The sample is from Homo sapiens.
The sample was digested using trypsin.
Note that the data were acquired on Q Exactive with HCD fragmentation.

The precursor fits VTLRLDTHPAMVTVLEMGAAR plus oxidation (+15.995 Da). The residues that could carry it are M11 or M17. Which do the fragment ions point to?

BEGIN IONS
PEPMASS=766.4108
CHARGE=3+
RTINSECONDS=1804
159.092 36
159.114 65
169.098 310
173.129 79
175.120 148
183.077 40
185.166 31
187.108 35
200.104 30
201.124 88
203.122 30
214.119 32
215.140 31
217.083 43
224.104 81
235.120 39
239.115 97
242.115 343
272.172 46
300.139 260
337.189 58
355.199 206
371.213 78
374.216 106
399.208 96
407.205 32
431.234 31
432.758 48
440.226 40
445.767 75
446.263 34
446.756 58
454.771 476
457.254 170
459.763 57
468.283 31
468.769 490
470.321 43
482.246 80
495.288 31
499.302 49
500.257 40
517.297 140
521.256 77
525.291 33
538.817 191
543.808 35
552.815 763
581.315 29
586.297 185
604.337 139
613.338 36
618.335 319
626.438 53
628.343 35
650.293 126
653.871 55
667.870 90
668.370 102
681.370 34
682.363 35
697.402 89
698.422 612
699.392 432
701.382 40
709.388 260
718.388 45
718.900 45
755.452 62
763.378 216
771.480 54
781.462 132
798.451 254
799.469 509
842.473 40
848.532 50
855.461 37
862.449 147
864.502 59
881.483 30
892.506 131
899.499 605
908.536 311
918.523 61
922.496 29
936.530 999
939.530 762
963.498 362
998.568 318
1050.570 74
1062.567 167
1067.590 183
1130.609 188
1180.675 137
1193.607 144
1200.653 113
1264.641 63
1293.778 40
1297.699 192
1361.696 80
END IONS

Localization to M17 is in line with b11^2 at 618.335, y7 at 763.378 and y9 at 963.498; localization to M11 is not. The site is M17: VTLRLDTHPAMVTVLEM[Oxidation]GAAR.

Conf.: secure
Peak identities:
169.10 PA internal
173.13 a2
175.12 y1
200.10 GAA internal
201.12 b2
215.14 TL internal
217.08 DT internal
235.12 HP internal
239.12 TH internal
300.14 PAM internal
374.22 y4
399.21 PAMV internal
407.21 THPA internal
431.23 MVTV internal
457.25 y5-CH4SO
459.76 b8-H2O^2
468.77 b8^2
500.26 PAMVT internal
517.30 b9^2
521.26 y5
543.81 b10-H2O^2
552.82 b10^2
586.30 y6-CH4SO
618.34 b11^2
650.29 y6
667.87 b12^2
668.37 b12^2 isotope
698.42 b6
709.39 b13-H2O^2
718.39 b13^2
763.38 y7
771.48 a7
781.46 b7-H2O
798.45 y8-CH4SO
799.47 b7
862.45 y8
899.50 y9-CH4SO
908.54 a8
918.52 b8-H2O
936.53 b8
963.50 y9
998.57 y10-CH4SO
1062.57 y10
1193.61 y11
1200.65 y12-CH4SO
1264.64 y12
1297.70 y13-CH4SO
1361.70 y13